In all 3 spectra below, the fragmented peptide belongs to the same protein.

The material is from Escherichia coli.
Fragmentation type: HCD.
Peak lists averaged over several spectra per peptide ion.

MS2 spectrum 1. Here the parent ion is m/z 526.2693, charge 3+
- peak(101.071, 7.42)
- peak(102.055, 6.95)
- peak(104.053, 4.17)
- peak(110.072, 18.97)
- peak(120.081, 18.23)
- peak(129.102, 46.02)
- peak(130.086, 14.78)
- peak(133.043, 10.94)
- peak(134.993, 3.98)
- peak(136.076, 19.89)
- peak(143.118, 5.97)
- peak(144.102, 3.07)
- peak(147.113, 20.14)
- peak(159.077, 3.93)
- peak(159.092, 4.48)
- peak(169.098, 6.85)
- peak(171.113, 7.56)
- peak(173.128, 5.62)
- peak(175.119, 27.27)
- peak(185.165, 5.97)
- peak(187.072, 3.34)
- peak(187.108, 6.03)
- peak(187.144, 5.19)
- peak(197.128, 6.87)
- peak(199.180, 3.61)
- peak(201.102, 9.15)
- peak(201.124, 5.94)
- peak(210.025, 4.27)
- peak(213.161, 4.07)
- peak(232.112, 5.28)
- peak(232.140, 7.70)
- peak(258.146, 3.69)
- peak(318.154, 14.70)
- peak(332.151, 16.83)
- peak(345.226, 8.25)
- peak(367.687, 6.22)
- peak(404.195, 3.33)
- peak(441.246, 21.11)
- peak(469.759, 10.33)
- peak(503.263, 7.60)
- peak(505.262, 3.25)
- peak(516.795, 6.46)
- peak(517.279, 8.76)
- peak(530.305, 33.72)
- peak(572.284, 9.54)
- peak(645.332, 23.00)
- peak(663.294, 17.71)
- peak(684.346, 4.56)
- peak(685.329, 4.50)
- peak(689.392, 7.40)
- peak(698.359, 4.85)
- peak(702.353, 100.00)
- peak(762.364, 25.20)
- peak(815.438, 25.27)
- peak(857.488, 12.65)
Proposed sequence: M[Oxidation]KQVC[Carbamidomethyl]VLGN[Deamidated]GQLGR (0.99)
Ions assigned: 702.353 (y7), 530.305 (y5), 175.119 (y1), 815.438 (y8), 762.364 (b6), 645.332 (y6), 663.294 (b5), 332.151 (b5^2+), 133.043 (immonium C(cam)), 345.226 (y3), 232.140 (y2), 503.263 (b4), 171.113 (LG internal), 101.071 (immonium Q), 185.165 (VL-CO internal), 143.118 (LG-CO internal), 698.359 (b6-CH4SO), 685.329 (y7-NH3), 104.053 (immonium M), 213.161 (VL internal), 404.195 (b3)

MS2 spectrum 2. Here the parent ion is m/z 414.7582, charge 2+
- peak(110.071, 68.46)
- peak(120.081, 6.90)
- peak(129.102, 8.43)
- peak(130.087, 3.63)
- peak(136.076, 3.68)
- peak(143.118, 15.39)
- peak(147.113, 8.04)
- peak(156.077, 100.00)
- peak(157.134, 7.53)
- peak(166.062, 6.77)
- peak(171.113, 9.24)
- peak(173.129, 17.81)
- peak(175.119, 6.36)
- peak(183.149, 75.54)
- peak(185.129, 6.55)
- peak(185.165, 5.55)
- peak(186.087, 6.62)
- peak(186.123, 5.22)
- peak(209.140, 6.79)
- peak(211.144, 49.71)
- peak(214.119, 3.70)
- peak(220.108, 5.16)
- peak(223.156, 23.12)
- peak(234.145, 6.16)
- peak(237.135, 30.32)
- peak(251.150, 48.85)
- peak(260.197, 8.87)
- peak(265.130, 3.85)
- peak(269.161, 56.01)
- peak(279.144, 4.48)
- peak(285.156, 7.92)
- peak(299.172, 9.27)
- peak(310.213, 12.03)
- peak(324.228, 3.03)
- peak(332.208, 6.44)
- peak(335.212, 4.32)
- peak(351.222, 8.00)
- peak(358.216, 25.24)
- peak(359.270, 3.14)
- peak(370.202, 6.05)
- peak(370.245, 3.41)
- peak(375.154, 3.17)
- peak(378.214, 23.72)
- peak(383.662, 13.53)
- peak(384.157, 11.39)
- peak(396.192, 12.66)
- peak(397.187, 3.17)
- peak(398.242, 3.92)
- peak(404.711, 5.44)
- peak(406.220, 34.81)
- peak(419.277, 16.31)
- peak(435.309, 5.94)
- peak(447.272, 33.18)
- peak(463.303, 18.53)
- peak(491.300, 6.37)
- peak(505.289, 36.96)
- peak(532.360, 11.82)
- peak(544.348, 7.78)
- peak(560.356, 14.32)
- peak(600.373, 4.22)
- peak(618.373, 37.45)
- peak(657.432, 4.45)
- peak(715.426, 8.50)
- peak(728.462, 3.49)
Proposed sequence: LPLVHLH (0.99)
Ions assigned: 156.077 (y1), 183.149 (a2), 110.071 (immonium H), 269.161 (y2), 211.144 (b2), 251.150 (y2-H2O), 618.373 (y5), 505.289 (y4), 406.220 (y3), 447.272 (PLVH internal), 237.135 (VH internal), 358.216 (y6^2+), 463.303 (LVHL internal), 560.356 (b5), 310.213 (PLV internal), 532.360 (a5), 715.426 (y6), 209.140 (VH-CO internal), 324.228 (b3)

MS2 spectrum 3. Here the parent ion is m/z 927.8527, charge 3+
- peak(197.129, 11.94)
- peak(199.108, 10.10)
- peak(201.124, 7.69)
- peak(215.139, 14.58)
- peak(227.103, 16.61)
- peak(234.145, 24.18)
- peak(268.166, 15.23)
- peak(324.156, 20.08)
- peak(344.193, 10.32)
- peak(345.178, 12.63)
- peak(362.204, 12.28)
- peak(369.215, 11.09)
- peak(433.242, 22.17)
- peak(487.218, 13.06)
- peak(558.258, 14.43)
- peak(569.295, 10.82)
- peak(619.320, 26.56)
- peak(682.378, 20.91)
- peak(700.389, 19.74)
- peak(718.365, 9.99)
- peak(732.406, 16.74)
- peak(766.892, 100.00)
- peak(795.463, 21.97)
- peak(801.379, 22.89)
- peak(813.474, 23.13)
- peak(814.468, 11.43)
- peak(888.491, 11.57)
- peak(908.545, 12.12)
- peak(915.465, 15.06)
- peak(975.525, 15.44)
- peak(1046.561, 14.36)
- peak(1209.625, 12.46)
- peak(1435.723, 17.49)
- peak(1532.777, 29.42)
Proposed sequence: LTATLEALIPLLPPEYASGVIWAQSK (0.99)
Ions assigned: 766.892 (y14^2+), 1532.777 (y14), 619.320 (y5), 234.145 (y2), 813.474 (b8), 433.242 (y4), 795.463 (b8-H2O), 682.378 (b7-H2O), 324.156 (PPE internal), 700.389 (b7), 1435.723 (y13), 732.406 (y6), 227.103 (PE internal), 975.525 (y9), 268.166 (b3-H2O), 215.139 (b2), 558.258 (PPEYA internal), 1046.561 (y10), 487.218 (PPEY internal), 345.178 (y3-NH3), 1209.625 (y11), 362.204 (y3), 908.545 (b9-H2O), 197.129 (b2-H2O), 888.491 (y8), 814.468 (b8 iso1), 369.215 (b4-H2O), 344.193 (y3-H2O), 199.108 (PE-CO internal), 718.365 (y13^2+)

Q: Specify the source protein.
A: N5-carboxyaminoimidazole ribonucleotide synthase (purK, P09029).

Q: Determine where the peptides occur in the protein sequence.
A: MKQVCVLGNGQLGR (1-14), LPLVHLH (297-303), LTATLEALIPLLPPEYASGVIWAQSK (328-353).

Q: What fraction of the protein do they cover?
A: 13% of the protein: 47 of 355 residues.